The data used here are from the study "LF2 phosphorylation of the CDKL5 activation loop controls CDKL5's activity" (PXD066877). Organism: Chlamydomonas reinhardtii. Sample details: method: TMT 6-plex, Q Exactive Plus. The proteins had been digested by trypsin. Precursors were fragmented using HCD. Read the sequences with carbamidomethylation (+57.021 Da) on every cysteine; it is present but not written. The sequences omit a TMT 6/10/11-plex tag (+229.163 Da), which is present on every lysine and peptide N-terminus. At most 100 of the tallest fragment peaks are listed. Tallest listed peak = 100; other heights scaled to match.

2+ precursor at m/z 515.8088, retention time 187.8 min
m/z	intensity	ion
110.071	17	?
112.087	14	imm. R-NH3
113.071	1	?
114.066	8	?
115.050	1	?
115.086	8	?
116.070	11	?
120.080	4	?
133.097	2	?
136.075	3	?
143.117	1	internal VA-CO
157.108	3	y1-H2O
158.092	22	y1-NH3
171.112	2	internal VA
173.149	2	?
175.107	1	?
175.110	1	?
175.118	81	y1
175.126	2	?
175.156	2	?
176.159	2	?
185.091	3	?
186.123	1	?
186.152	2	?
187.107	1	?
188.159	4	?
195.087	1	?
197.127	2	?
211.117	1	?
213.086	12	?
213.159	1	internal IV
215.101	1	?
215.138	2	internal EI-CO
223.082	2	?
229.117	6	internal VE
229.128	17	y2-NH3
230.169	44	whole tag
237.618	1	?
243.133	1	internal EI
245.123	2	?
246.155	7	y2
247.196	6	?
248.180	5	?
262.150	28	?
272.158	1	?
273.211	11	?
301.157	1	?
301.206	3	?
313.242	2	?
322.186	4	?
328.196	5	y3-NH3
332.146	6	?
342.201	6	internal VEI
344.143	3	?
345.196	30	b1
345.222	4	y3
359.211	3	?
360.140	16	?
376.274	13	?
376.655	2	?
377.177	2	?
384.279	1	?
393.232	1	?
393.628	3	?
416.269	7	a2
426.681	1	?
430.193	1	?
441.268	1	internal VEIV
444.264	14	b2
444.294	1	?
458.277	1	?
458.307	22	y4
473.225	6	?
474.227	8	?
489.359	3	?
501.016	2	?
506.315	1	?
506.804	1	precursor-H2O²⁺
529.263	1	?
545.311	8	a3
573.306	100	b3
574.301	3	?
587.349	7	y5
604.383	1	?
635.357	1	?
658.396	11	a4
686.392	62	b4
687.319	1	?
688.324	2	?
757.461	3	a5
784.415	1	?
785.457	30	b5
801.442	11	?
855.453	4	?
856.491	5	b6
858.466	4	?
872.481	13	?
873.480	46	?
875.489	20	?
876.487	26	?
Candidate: DVEIVAR
Conf.: very likely, 95%
Lower-ranked matches: DVELVAR [long shot, 5%]
The sequence fits with Ile and with Leu.
Theoretical neutral mass: 1029.6021 Da; Error: +0.9 ppm; Intensity explained: 59%; Backbone bonds with an ion: 6 of 6; Precursor neutral mass: 1029.603 Da; Order not shown by the fragments: none